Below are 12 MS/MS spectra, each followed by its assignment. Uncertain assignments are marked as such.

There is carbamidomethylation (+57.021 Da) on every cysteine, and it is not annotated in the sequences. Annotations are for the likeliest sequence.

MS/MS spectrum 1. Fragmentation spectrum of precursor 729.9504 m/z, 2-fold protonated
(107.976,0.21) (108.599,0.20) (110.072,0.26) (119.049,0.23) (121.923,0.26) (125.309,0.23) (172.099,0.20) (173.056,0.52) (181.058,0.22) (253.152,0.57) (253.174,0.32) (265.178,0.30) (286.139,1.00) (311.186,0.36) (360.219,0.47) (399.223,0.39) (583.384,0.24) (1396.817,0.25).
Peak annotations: no assignments
Peptide: not identified

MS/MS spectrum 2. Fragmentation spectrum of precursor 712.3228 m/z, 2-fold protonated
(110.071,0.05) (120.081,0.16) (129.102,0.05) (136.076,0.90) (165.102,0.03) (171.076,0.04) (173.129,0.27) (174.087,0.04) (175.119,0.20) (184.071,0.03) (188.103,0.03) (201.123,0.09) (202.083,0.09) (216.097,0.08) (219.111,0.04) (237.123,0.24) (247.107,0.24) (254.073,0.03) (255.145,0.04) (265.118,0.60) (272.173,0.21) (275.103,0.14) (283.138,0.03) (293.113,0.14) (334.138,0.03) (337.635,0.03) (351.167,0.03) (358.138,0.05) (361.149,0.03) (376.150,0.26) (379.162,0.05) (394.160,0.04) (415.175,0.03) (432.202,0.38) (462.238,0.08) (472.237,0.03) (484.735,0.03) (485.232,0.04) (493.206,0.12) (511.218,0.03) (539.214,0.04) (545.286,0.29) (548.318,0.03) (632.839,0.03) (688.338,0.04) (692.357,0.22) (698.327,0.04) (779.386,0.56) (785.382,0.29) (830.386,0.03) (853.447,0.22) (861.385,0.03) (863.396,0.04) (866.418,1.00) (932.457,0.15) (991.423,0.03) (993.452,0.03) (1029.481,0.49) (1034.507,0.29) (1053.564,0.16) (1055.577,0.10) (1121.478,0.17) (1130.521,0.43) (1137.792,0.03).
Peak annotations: 175.119 [y1]; 272.173 [y2]; 432.202 [y3]; 545.286 [y4]; 692.357 [y5]; 779.386 [y6]; 866.418 [y7]; 1029.481 [y8]; 1130.521 [y9]; 293.113 [b2]; 394.160 [b3]; 255.145 [y2-NH3]; 415.175 [y3-NH3]; 275.103 [b2-H2O]; 376.150 [b3-H2O]; 539.214 [b4-H2O]; 265.118 [a2]; 120.081 [immonium F]; 136.076 [immonium Y]
Peptide: EYTYSSFICPR at M+1
Chance of being right: 99%
Theoretical neutral mass: 1421.6286 Da | Share of listed intensity explained: 63% | Backbone bonds with an ion: 9 of 10

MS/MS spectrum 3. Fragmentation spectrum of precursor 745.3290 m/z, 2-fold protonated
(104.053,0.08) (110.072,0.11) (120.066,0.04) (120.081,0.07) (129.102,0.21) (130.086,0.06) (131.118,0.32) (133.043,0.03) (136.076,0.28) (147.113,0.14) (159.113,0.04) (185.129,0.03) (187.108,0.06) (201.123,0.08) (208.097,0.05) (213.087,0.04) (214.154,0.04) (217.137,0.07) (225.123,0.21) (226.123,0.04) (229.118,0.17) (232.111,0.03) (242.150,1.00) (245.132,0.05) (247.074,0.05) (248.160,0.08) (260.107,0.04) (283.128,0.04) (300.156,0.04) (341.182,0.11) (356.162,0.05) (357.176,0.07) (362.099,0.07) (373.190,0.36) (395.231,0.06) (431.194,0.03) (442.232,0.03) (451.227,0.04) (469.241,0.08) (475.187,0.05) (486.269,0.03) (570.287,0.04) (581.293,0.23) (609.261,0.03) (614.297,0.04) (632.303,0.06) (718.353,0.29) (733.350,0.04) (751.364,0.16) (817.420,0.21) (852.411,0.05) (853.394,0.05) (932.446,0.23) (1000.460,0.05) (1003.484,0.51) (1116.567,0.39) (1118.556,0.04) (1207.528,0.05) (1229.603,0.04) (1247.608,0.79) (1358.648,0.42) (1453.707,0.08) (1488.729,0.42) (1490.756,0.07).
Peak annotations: 120.066 [y1]; 283.128 [y2]; 751.364 [y6]; 852.411 [y7]; 229.118 [b2]; 475.187 [b4]; 1207.528 [b10]; 733.350 [y6-H2O]; 201.123 [a2]; 104.053 [immonium M]; 136.076 [immonium Y]
Peptide: IDMDYTPDKQYT
Chance of being right: 85%
Theoretical neutral mass: 1488.6443 Da | Error: -0.5 ppm | Share of listed intensity explained: 12% | Backbone bonds with an ion: 6 of 11

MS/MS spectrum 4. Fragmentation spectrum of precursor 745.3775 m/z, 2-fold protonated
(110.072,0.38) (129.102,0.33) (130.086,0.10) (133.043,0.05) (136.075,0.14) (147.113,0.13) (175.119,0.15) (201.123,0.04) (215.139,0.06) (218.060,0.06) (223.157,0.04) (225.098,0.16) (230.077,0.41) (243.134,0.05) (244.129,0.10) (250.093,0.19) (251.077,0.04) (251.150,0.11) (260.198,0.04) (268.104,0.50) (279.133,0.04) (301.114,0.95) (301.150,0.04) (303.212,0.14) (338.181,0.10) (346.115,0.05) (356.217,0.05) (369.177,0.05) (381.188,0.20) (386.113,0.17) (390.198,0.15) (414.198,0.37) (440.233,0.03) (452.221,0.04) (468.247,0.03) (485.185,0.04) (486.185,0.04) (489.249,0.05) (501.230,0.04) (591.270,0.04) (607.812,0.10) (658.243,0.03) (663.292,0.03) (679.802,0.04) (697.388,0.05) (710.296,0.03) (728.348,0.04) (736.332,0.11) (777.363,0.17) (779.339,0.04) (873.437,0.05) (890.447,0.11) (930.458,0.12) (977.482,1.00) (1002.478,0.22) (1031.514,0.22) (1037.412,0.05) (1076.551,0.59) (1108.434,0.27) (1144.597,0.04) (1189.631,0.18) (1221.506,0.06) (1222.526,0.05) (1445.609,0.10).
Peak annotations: 175.119 [y1]; 303.212 [y2]; 777.363 [y6]; 890.447 [y7]; 977.482 [y8]; 489.249 [y8(2+)]; 1076.551 [y9]; 1189.631 [y10]; 230.077 [b2]; 301.114 [b3]; 414.198 [b4]; 201.123 [int(SI)]; 346.115 [int(CNA)]; 133.043 [immonium C(cam)]
Peptide: NDALVSICNAEKR
Chance of being right: 99%
Theoretical neutral mass: 1488.7355 Da | Error: +3.3 ppm | Share of listed intensity explained: 45% | Backbone bonds with an ion: 8 of 12

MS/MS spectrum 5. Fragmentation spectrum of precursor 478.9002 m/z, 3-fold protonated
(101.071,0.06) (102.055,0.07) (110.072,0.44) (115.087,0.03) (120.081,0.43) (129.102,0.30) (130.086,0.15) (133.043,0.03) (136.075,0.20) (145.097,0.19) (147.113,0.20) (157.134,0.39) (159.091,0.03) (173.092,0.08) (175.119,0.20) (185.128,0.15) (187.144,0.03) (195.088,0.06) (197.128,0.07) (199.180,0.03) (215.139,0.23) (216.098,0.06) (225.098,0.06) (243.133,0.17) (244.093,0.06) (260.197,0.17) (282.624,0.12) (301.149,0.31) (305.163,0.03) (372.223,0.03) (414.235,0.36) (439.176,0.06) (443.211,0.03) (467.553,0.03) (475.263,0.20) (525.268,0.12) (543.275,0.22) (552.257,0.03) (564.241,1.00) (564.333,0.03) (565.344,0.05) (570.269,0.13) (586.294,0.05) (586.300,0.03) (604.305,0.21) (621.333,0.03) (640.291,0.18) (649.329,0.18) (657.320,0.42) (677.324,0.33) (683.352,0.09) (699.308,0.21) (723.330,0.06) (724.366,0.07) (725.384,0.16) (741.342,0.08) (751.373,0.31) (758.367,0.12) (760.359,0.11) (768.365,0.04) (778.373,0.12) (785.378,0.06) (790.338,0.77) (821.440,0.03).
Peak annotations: 147.113 [y1]; 301.149 [y3]; 414.235 [y4]; 543.275 [y5]; 657.320 [y6]; 758.367 [y7]; 564.241 [b4]; 282.624 [b4(2+)]; 677.324 [b5]; 778.373 [b6]; 129.102 [y1-H2O]; 130.086 [y1-NH3]; 525.268 [y5-H2O]; 640.291 [y6-NH3]; 741.342 [y7-NH3]; 760.359 [b6-H2O]; 649.329 [a5]; 102.055 [immonium E]; 136.075 [immonium Y]
Peptide: YREDITNELN[Ammonia-loss]GK
Chance of being right: 70%

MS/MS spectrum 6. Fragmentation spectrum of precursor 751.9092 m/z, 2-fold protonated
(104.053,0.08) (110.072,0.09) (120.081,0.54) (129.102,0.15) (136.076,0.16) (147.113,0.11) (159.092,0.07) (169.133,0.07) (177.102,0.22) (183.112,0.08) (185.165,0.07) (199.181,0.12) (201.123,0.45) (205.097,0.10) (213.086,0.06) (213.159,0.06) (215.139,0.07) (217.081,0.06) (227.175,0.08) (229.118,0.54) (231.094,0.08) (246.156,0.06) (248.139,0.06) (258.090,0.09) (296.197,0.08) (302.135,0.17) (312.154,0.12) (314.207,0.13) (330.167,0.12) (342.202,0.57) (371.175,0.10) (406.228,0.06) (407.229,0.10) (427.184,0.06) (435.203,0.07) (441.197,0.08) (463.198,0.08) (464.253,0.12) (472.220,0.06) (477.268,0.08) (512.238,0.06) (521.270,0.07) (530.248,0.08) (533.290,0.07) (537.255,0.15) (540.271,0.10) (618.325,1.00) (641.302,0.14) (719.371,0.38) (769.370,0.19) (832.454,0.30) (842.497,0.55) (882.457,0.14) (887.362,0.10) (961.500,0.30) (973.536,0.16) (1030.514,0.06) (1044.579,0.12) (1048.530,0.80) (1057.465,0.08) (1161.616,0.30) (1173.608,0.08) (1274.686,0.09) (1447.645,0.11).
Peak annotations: 147.113 [y1]; 407.229 [y3]; 464.253 [y4]; 521.270 [y5]; 618.325 [y6]; 719.371 [y7]; 832.454 [y8]; 961.500 [y9]; 1048.530 [y10]; 1161.616 [y11]; 229.118 [b2]; 342.202 [b3]; 129.102 [y1-H2O]; 1030.514 [y10-H2O]; 201.123 [a2]; 314.207 [a3]; 199.181 [int(IL-CO)]; 215.139 [int(LT)]; 217.081 [int(SE)]; 227.175 [int(IL)]; 312.154 [int(LSE-H2O)]; 330.167 [int(LSE)]; 472.220 [int(PGGPY)]; 136.076 [immonium Y]
Peptide: IDILSELTPGGPYK
Chance of being right: 99%
Theoretical neutral mass: 1501.8028 Da | Error: +0.7 ppm | Share of listed intensity explained: 57% | Backbone bonds with an ion: 11 of 13

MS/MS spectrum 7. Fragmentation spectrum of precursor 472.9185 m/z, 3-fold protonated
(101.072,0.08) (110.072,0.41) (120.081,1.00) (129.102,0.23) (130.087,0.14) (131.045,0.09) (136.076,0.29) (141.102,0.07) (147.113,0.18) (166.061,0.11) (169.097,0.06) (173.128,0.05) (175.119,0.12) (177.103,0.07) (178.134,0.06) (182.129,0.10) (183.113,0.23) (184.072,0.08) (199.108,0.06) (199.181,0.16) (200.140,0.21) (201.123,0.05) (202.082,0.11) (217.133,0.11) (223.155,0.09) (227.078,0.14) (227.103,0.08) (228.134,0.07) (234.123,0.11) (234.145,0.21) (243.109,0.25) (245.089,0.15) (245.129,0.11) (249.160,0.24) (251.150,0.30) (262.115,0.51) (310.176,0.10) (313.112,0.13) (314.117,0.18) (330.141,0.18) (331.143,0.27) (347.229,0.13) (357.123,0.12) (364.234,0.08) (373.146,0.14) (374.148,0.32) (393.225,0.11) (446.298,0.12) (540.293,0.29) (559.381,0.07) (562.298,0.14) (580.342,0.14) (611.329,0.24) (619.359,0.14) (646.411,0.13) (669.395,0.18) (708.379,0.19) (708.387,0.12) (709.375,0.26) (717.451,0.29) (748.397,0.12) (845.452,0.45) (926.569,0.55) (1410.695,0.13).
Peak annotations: 175.119 [y1]; 393.225 [y3]; 540.293 [y4]; 611.329 [y5]; 708.387 [y6]; 562.298 [b5]; 709.375 [b6]; 120.081 [immonium F]; 136.076 [immonium Y]
Peptide: KYNGVFPAFFAR
Chance of being right: 90%
Theoretical neutral mass: 1415.7350 Da | Error: -0.9 ppm | Share of listed intensity explained: 22% | Backbone bonds with an ion: 6 of 11

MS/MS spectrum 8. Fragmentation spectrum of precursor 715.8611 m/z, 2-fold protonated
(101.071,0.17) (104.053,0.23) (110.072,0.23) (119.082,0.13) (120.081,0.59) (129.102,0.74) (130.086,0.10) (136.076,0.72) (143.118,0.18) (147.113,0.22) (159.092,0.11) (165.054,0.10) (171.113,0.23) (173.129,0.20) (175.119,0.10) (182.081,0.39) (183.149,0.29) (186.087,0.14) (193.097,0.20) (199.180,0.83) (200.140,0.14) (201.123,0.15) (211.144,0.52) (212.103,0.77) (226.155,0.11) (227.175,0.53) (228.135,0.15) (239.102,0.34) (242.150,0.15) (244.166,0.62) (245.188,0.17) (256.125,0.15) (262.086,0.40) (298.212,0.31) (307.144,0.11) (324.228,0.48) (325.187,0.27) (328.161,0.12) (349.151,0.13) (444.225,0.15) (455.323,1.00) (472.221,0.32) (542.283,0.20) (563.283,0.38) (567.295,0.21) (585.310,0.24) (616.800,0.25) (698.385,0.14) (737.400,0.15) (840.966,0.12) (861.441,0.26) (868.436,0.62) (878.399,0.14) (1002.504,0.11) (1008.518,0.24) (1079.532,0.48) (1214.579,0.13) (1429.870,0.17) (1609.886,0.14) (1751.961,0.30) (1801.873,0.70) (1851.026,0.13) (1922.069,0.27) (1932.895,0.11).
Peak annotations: 182.081 [y1]; 239.102 [y2]; 563.283 [y5]; 737.400 [b6]; 868.436 [b7]; 1079.532 [b9]; 444.225 [b4-NH3]; 325.187 [int(PNI)]; 349.151 [int(GQY)]; 101.071 [immonium Q]; 104.053 [immonium M]; 120.081 [immonium F]; 136.076 [immonium Y]
Peptide: FKGQYLMPNIGY
Chance of being right: 85%
Theoretical neutral mass: 1429.7064 Da | Error: +0.9 ppm | Share of listed intensity explained: 25% | Backbone bonds with an ion: 5 of 11

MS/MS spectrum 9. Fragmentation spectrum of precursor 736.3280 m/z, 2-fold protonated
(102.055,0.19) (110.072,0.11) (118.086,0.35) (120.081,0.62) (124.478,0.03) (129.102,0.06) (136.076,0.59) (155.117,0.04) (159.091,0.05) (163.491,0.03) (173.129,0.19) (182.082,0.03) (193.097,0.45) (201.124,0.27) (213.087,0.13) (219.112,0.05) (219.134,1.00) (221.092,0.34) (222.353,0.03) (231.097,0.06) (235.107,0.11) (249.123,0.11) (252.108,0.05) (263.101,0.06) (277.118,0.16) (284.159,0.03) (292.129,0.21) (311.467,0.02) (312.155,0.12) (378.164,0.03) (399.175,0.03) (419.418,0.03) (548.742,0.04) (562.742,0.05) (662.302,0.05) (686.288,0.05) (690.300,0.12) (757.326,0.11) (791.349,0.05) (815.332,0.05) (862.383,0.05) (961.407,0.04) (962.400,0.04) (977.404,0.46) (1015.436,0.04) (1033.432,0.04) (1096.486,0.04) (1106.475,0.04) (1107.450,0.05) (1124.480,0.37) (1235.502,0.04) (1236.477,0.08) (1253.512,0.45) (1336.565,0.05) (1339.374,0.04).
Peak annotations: 118.086 [y1]; 219.134 [y2]; 221.092 [b2]; 292.129 [b3]; 690.300 [b6]; 791.349 [b7]; 862.383 [b8]; 977.404 [b9]; 1124.480 [b10]; 562.742 [b10(2+)]; 1253.512 [b11]; 201.124 [y2-H2O]; 1015.436 [y9-H2O]; 1106.475 [b10-H2O]; 1107.450 [b10-NH3]; 1235.502 [b11-H2O]; 1336.565 [b12-H2O]; 193.097 [a2]; 662.302 [a6]; 1096.486 [a10]; 213.087 [int(ET-H2O)]; 219.112 [int(AF)]; 231.097 [int(ET)]; 235.107 [int(YA)]; 249.123 [int(FE-CO)]; 252.108 [int(NH)]; 263.101 [int(DF)]; 277.118 [int(FE)]; 378.164 [int(FET)]; 399.175 [int(FNH)]; 102.055 [immonium E]; 110.072 [immonium H]; 120.081 [immonium F]; 136.076 [immonium Y]
Peptide: GYAFNHTADFETV
Chance of being right: 99%
Theoretical neutral mass: 1470.6416 Da | Error: -0.1 ppm | Share of listed intensity explained: 86% | Backbone bonds with an ion: 9 of 12

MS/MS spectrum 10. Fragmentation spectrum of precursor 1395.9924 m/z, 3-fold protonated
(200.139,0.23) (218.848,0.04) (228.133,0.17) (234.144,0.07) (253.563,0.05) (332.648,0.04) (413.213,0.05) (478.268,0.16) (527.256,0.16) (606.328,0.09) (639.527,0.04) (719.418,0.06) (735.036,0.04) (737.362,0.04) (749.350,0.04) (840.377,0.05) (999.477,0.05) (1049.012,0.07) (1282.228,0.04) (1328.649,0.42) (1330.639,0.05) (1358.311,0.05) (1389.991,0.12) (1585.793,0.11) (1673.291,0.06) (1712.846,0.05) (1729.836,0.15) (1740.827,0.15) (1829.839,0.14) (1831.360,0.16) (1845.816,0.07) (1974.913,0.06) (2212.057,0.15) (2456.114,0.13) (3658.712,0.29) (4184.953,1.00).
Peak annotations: 234.144 [y2]; 478.268 [y4]; 606.328 [y5]; 719.418 [y6]; 1328.649 [y11]; 1585.793 [y14]; 1729.836 [y16]; 1673.291 [y29(2+)]; 3658.712 [y32]; 1829.839 [y32(2+)]; 228.133 [b2]; 413.213 [b4]; 527.256 [b5]; 840.377 [b8]; 1740.827 [b15]; 999.477 [b17(2+)]; 1049.012 [b18(2+)]; 2212.057 [b19]; 2456.114 [b21]; 1845.816 [b33-NH3(2+)]; 200.139 [a2]; 1389.991 [p-NH3(3+)]; 4184.953 [p]
Peptide: NLGQNPTDEEIREMIKEVDEDGSGSIGFEEFLQLMSK at M+1
Chance of being right: 90%
Theoretical neutral mass: 4183.9566 Da | Share of listed intensity explained: 85% | Backbone bonds with an ion: 15 of 36

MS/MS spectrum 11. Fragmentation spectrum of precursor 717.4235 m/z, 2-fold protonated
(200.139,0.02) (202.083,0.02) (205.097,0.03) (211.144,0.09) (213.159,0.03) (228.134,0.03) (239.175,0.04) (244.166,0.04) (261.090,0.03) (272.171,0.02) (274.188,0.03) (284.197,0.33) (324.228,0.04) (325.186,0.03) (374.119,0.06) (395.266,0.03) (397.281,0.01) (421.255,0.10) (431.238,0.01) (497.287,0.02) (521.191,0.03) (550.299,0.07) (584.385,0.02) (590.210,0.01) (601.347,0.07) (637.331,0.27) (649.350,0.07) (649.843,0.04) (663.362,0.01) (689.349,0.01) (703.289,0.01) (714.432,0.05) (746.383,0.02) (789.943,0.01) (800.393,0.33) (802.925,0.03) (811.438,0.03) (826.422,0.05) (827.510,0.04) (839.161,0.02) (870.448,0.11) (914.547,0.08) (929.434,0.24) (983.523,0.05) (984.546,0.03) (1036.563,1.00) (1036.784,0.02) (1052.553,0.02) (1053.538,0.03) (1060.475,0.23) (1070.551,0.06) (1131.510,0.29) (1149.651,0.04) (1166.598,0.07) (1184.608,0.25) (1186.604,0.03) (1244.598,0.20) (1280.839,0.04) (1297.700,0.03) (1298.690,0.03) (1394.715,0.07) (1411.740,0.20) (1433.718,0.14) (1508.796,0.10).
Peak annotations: 272.171 [y2]; 663.362 [y5]; 826.422 [y6]; 1036.563 [y8]; 1149.651 [y9]; 284.197 [b3]; 397.281 [b4]; 324.228 [int(IIP)]
Peptide: GLIIPLYMIFPR at M+1
Chance of being right: 60%

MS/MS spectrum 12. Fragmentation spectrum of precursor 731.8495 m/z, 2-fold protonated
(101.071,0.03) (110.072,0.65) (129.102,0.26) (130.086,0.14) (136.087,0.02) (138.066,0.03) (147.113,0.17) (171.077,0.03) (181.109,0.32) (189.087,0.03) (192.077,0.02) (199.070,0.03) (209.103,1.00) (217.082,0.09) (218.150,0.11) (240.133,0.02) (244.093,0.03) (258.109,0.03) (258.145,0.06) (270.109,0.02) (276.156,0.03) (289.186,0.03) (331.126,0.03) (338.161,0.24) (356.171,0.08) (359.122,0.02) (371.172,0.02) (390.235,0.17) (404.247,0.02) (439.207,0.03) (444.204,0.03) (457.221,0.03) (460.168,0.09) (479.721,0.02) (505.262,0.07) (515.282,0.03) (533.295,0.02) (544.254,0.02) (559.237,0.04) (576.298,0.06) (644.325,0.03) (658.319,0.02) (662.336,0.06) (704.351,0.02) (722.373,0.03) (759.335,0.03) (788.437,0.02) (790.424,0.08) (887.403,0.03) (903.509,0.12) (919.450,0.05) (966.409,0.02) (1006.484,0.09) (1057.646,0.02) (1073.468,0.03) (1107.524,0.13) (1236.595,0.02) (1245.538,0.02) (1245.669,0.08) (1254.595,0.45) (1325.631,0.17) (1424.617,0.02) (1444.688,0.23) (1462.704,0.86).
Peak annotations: 147.113 [y1]; 218.150 [y2]; 289.186 [y3]; 390.235 [y4]; 505.262 [y5]; 576.298 [y6]; 704.351 [y7]; 919.450 [y9]; 1006.484 [y10]; 1107.524 [y11]; 1254.595 [y12]; 1325.631 [y13]; 209.103 [b2]; 356.171 [b3]; 457.221 [b4]; 544.254 [b5]; 759.335 [b7]; 887.403 [b8]; 444.204 [b8(2+)]; 479.721 [b9(2+)]; 1073.468 [b10]; 1245.538 [b12]; 129.102 [y1-H2O]; 130.086 [y1-NH3]; 1236.595 [y12-H2O]; 338.161 [b3-H2O]; 439.207 [b4-H2O]; 371.172 [b7-H2O(2+)]; 181.109 [a2]; 171.077 [int(TS-H2O)]; 189.087 [int(TS)]; 199.070 [int(DT-H2O)]; 217.082 [int(DT)]; 101.071 [immonium Q]; 110.072 [immonium H]
Peptide: HAFTSSQQADTAAK
Chance of being right: 99%
Theoretical neutral mass: 1461.6848 Da | Error: -0.3 ppm | Share of listed intensity explained: 69% | Backbone bonds with an ion: 12 of 13

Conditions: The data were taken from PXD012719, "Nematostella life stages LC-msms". Species of origin: Nematostella vectensis. The peptides result from digestion with trypsin. Data were collected on Q Exactive. These are deconvoluted peaks, so an ion of higher charge, the precursor included, can appear at its 1+ m/z.